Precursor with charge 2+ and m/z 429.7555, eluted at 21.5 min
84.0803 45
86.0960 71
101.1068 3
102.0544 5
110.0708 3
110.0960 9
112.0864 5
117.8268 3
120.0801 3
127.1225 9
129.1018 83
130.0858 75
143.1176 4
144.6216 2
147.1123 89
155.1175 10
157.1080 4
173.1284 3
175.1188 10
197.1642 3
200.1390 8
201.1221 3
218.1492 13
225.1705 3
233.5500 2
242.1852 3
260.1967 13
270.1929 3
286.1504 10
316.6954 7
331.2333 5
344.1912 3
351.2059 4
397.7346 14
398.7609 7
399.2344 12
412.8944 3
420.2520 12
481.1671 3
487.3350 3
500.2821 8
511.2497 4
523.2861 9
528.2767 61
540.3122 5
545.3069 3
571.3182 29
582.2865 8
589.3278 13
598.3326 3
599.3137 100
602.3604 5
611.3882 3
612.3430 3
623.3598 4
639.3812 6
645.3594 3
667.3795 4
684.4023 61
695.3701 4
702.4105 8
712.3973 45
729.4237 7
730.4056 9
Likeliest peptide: RIEEALK [almost certain]
Modified residues: none | Theoretical neutral mass: 857.4971 Da | Intensity explained: 75% | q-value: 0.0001 | Order taken from the database: R1-I2
Annotated peaks:
y1: 147.11
y2: 260.20
y3: 331.23
b2: 270.19
b3: 399.23
b4: 528.28
b5: 599.31
b6: 712.40
y1-H2O: 129.10
y1-NH3: 130.09
y2-H2O: 242.19
b4-NH3: 511.25
b5-NH3: 582.29
b6-NH3: 695.37
a4: 500.28
a5: 571.32
a6: 684.40
imm K-NH3: 84.08
imm L/I: 86.10
imm K: 101.11
imm E: 102.05
imm R-NH3: 112.09

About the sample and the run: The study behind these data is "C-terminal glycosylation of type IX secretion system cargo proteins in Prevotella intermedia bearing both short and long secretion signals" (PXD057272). The sample is from Prevotella intermedia ATCC 25611 = DSM 20706. The study characterises C-terminal glycosylation and signal cleavage of type IX secretion system cargo proteins in Prevotella intermedia, which carry short or long C-terminal signal domains. Membrane and outer membrane vesicle fractions were partially deglycosylated, separated by SDS-PAGE into gel segments and analysed by LC-MS/MS; culture fluid proteins below 10 kDa were analysed to locate cleavage sites. Recorded for this sample: strain: ATCC 25611; medium: brain-heart infusion and tryptic soy broth with hemin, vitamin K and cysteine; time: 24 h growth. Protein cleavage by trypsin. Run on Orbitrap Fusion Lumos.